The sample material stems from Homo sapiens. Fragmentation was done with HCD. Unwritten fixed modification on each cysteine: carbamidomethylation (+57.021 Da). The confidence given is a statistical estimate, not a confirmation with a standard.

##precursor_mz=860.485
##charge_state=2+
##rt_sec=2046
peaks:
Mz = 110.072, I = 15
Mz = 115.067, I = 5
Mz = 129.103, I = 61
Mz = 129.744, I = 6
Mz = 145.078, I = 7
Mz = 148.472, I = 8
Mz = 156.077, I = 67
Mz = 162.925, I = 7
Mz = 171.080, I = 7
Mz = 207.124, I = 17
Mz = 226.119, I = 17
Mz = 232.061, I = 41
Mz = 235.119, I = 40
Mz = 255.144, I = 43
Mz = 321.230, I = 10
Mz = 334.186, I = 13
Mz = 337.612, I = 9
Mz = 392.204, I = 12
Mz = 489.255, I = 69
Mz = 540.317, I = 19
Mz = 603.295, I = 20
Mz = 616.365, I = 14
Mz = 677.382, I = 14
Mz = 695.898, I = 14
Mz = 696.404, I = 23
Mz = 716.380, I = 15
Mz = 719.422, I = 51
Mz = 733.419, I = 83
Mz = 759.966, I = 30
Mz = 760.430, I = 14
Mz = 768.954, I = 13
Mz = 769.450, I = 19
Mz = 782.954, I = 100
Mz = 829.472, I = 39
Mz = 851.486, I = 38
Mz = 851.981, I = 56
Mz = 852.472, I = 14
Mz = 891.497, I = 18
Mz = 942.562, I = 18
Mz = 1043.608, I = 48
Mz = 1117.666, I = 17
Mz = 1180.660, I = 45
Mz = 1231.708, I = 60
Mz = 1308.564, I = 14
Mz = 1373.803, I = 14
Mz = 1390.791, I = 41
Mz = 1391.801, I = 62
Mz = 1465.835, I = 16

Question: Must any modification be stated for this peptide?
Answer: Modifications to report: none.

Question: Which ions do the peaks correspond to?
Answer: 156.077: y1; 255.144: y2; 392.204: y3; 489.255: y4; 603.295: y5; 716.380: y6; 829.472: y7; 942.562: y8; 1043.608: y9; 1180.660: y10; 1390.791: y12; 695.898: y12^2; 540.317: b5; 677.382: b6; 891.497: b8; 1117.666: b10; 1231.708: b11; 616.365: b11^2; 1465.835: b13; 733.419: b13^2; 782.954: b14^2; 851.486: precursor-H2O^2; 851.981: precursor-NH3^2; 207.124: internal PH-CO; 235.119: internal PH; 334.186: internal PHV; 110.072: imm. H; 696.404: y12^2 isotope; 1391.801: y12 isotope

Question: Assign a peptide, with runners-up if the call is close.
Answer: SNKPIHTIILNPHVH (very high, 99%)

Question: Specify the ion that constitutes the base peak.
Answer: That peak, m/z 782.954, is b14^2: the first 14 residues (SNKPIHTIILNPHV), charge 2+.